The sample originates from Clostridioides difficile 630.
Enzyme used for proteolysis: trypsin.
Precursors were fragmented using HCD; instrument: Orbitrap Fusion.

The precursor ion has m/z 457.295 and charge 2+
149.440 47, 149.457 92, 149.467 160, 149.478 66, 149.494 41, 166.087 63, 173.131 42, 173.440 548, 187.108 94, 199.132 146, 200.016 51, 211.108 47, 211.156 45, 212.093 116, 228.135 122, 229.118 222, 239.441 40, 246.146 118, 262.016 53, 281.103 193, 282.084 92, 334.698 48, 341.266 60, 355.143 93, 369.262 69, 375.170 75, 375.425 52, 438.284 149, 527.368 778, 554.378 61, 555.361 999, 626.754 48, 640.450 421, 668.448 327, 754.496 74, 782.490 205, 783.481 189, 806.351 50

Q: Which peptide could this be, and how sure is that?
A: RVISVLNL
Confidence: fairly high

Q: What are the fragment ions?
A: y(2) (246.146); b(3) (369.262); b(5) (555.361); b(6) (668.448); b(7) (782.490); y(2)-18 (228.135); y(2)-17 (229.118); b(4)-18 (438.284); a(3) (341.266); a(5) (527.368); a(6) (640.450); a(7) (754.496)

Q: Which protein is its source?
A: Transcription antiterminator, licT family (CD630_26680, Q183A3), residues 273 to 280.

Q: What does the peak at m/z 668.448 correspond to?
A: At m/z 668.448: b(6), corresponding to the first 6 residues (RVISVL), charge 1+.

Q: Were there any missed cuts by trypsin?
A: 1 in total, after R1.